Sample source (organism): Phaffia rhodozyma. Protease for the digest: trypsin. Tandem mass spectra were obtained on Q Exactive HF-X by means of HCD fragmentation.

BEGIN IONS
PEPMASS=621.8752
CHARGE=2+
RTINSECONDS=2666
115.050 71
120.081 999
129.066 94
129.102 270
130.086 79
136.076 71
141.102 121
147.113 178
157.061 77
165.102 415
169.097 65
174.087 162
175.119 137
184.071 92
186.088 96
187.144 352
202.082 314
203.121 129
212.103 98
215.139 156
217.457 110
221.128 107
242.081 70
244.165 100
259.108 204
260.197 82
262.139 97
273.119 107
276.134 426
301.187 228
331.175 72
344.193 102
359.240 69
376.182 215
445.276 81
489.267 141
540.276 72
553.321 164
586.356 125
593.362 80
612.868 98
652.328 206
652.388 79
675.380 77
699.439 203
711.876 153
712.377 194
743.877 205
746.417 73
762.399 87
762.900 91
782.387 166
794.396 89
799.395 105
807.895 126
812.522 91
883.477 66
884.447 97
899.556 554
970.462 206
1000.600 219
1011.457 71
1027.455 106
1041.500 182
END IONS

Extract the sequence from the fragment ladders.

From precursor m/z 621.8752 and charge 2+, the neutral mass comes to 1241.736 Da.

Here is the y series, read from the C-terminus and starting from water plus a proton (19.018):
y1 147.113: +128.095 = K
y2 244.165: +97.052 = P
y3 301.187: +57.022 = G
y? 586.356: +285.169 = residues left unassigned
y? 699.439: +113.083 = L/I
y? 812.522: +113.083 = L/I
y? 899.556: +87.034 = S
y? 1000.600: +101.044 = T
Going from the last y ion to the whole peptide (MH+): 242.14 = tentatively E + L/I, or K + N, order unknown

Sequence with mass gaps: [242.14]TSLL[285.169]GPK. Each L may be isoleucine.

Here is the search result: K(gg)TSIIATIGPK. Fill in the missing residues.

242.14: K(gg), 242.138 by calculation
285.169: ATI, 285.169 by calculation
Its calculated mass is 1241.734 Da, and the precursor gives 1241.736.

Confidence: 0.99
Fragment annotation:
147.113	y1 +K
244.165	y2 +P
301.187	y3 +G
586.356	y6 +ATI
699.439	y7 +I
812.522	y8 +I
899.556	y9 +S
1000.600	y10 +T
344.193	b2 +K(gg)T
129.102	y1-H2O
130.086	y1-NH3
612.868	p-H2O 2+
Looks chimeric with: NSAGNFYINDK, charge 2, m/z 621.79; its peaks: b2 202.082, y2 262.139, b3 273.119, y3 376.182, y4 489.267, y5 652.328, y6 799.395, y8 970.462, y9 1041.500